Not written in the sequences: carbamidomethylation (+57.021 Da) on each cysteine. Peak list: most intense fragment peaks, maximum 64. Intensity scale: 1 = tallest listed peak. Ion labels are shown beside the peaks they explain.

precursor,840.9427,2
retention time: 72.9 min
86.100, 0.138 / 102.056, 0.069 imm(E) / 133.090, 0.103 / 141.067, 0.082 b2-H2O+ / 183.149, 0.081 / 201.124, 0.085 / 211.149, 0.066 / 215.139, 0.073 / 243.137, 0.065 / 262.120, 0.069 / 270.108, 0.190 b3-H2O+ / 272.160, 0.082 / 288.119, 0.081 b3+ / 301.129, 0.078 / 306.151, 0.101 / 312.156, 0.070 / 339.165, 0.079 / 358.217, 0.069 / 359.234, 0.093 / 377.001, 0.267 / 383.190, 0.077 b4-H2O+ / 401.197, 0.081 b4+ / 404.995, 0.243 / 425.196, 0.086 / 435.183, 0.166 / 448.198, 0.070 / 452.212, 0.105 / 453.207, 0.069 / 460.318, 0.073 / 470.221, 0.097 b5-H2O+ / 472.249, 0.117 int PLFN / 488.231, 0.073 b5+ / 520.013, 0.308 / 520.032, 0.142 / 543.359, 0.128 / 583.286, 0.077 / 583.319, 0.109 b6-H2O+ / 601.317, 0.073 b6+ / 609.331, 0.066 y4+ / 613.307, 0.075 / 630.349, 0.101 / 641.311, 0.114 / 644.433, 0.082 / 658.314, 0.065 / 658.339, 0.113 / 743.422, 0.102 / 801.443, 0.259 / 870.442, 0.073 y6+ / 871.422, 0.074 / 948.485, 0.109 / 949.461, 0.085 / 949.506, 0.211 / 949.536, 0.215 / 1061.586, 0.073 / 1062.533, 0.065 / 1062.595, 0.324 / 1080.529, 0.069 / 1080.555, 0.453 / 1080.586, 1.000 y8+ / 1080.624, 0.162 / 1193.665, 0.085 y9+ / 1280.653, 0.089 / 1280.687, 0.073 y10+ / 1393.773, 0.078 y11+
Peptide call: GTELSLPLFNWLYK, highly likely
Modifications: none
Calculated mass: 1679.8923 Da
Bonds covered: 6 of 13
Precursor neutral mass: 1679.871 Da
Specificity: one end was not made by the enzyme
Residues the ladder does not order: G1-E3, P7-L8, F9-N10, W11-K14

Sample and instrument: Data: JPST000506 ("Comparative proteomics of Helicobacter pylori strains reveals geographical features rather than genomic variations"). Sample conditions: organism: Helicobacter pylori. The protease here was trypsin.